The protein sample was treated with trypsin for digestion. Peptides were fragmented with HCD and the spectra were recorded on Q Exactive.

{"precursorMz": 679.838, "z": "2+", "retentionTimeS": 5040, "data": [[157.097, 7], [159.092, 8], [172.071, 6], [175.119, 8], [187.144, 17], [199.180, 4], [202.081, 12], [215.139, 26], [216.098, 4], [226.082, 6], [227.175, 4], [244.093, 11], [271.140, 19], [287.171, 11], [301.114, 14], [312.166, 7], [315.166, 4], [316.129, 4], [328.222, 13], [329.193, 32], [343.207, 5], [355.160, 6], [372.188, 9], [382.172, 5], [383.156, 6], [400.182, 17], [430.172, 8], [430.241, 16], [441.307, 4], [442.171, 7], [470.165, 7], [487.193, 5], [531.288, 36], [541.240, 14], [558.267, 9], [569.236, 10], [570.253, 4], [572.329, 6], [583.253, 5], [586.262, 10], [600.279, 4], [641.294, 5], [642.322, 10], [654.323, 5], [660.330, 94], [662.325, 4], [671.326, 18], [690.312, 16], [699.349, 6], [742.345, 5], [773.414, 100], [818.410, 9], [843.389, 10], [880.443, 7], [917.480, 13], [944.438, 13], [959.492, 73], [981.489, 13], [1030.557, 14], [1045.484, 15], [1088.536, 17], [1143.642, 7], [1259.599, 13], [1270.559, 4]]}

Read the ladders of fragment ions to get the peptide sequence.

For precursor m/z 679.838 and charge 2+: neutral mass 1357.661 Da.

y ladder, starting at 19.018 for water plus a proton, read from the C-terminus:
y1 175.119: +156.101 = R
y3 329.193: +154.074 = a mass that would fit G + P
y4 430.241: +101.048 = T
y5 531.288: +101.047 = T
y6 660.330: +129.042 = E
y7 773.414: +113.084 = L/I
y8 959.492: +186.078 = W
y9 1088.536: +129.044 = E
y11 1259.599: +171.063 = a mass that would fit G + N
From the final y ion to the whole peptide (MH+): 99.07 = V

From a start of one proton (1.007), the b ions read from the N-terminal end:
b? 157.097: +156.090 = a mass that would fit R, or G + V
b? 271.140: +114.043 = N
b? 400.182: +129.042 = E
b? 586.262: +186.080 = W
b? 699.349: +113.087 = L/I

From b 157.097, y 1259.599 and the neutral mass: 57.02 = G

These steps get as far as VGNEWLETT[154.074]R, leaving the gaps open. Read L as L or I.

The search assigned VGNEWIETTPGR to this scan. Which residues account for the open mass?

PG weighs 154.074, for the gap of 154.074.
The peptide's calculated mass is 1357.663 Da.

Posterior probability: 99%
Explained peaks: 175.119 is y(1); 329.193 is y(3); 430.241 is y(4); 531.288 is y(5); 660.330 is y(6); 773.414 is y(7); 959.492 is y(8); 1088.536 is y(9); 1259.599 is y(11); 157.097 is b(2); 271.140 is b(3); 400.182 is b(4); 586.262 is b(5); 699.349 is b(6); 312.166 is y(3)-NH3; 642.322 is y(6)-H2O; 382.172 is b(4)-H2O; 383.156 is b(4)-NH3; 569.236 is b(5)-NH3; 372.188 is a(4); 558.267 is a(5); 671.326 is precursor-NH3++; 172.071 is internal GN; 216.098 is internal NE-CO; 226.082 is internal NE-H2O; 244.093 is internal NE; 301.114 is internal GNE; 316.129 is internal EW; 430.172 is internal NEW; 487.193 is internal GNEW; 159.092 is Imm-W
Probable second peptide in the scan: TLIIVKPDAMEK (2+, m/z 679.39): 215.139 is b(2); 328.222 is b(3); 441.307 is b(4); 690.312 is y(6); 818.410 is y(7); 917.480 is y(8); 1030.557 is y(9); 1143.642 is y(10)